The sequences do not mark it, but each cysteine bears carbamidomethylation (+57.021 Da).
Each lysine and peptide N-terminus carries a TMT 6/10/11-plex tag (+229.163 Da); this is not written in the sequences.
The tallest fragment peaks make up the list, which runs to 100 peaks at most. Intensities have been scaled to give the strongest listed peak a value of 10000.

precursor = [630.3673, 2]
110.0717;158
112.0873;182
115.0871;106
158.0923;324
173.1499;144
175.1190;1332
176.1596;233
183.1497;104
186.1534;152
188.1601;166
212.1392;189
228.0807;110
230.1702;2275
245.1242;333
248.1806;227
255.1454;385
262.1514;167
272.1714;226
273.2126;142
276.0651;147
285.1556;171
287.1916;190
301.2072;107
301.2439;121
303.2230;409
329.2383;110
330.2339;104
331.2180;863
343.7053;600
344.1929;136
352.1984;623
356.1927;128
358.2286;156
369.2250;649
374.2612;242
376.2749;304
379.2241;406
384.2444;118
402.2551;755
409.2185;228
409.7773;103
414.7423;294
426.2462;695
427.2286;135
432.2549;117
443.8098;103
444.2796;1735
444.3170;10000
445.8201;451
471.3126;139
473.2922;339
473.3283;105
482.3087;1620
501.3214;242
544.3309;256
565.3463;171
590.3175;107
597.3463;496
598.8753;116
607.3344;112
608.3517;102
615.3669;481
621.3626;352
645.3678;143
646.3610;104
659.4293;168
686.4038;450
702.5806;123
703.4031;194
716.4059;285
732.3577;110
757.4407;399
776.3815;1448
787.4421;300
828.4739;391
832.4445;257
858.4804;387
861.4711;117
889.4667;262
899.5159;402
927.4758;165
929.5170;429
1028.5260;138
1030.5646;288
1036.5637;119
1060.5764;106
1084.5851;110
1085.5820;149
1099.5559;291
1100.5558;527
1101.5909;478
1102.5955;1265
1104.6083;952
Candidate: TAAAAAAAAVSR, almost certain
Chemical formula: C50[13C]4H95N16[15N]O17 | Calculated mass: 1258.7196 Da | Backbone bonds with an ion: 11 of 11 | From protein: E3 ubiquitin-protein ligase ZFP91 (Zfp91, F1MAJ8) | Precursor neutral mass: 1258.720 Da | Order taken from the database: none
Peak identities:
112.0873,immonium R-NH3
158.0923,y(1)-NH3
175.1190,y(1)
230.1702,intact tag
245.1242,y(2)-NH3
262.1514,y(2)
285.1556,internal-AAAA
303.2230,a(1)
331.2180,b(1)
344.1929,y(3)-NH3
374.2612,a(2)
384.2444,b(2)-H2O
402.2551,b(2)
432.2549,y(4)
473.2922,b(3)
544.3309,b(4)
615.3669,b(5)
621.3626,prec-H2O++
645.3678,y(7)
686.4038,b(6)
716.4059,y(8)
757.4407,b(7)
787.4421,y(9)
828.4739,b(8)
858.4804,y(10)
899.5159,b(9)
929.5170,y(11)

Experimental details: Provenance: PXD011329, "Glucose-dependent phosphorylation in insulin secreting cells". The material is from Rattus norvegicus. Experimental condition: strain: INS-1E; material: cell lysate; medium: Krebs-Ringer bicarbonate HEPES buffer; multiplexed conditions: high glucose 16.7 mM and low glucose 2.5 mM at 5, 30 and 60 min. The peptides result from digestion with trypsin. Spectra were acquired on LTQ Orbitrap Elite.